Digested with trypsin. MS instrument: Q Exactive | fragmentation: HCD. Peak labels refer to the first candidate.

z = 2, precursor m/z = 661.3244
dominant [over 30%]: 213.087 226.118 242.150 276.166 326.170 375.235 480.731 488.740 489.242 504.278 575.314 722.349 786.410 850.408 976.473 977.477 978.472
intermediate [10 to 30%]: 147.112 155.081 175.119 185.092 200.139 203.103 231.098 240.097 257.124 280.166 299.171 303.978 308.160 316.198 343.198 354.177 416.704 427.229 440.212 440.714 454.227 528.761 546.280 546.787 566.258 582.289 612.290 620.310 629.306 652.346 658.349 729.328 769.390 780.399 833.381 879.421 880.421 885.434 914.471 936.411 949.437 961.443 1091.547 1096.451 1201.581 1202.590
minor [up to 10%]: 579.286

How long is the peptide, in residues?
A total of 11 residues.

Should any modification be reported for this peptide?
Yes, the peptide bears oxidation on M6.

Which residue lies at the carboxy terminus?
R, that is, arginine.

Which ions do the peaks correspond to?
{"y1": 175.119, "a2": 203.103, "b2-H2O": 213.087, "b2": 231.098, "int. LQ": 242.150, "int. QQ": 257.124, "y2": 276.166, "b3-H2O": 326.170, "int. TLQ": 343.198, "y3": 375.235, "y7-H2O++": 416.704, "b4-H2O": 454.227, "y8-H2O++": 480.731, "y4": 504.278, "y9++": 546.280, "y9++ isotope": 546.787, "y5": 575.314, "b5-H2O": 582.289, "y6-CH4SO": 658.349, "y6": 722.349, "b6-H2O": 729.328, "y7-CH4SO": 786.410, "y7-NH3": 833.381, "y7": 850.408, "y8-CH4SO": 914.471, "y8-NH3": 961.443, "y8": 978.472, "y9": 1091.547}

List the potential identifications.
ETLQQM[Oxidation]AEVTR [high]
Looks chimeric with: IGQQPQQPGAPPQQDYTK (3+, m/z 661.00): y1 147.112, b3 299.171, b4 427.229, b7 780.399, y7 879.421, y8 976.473, y11 1201.581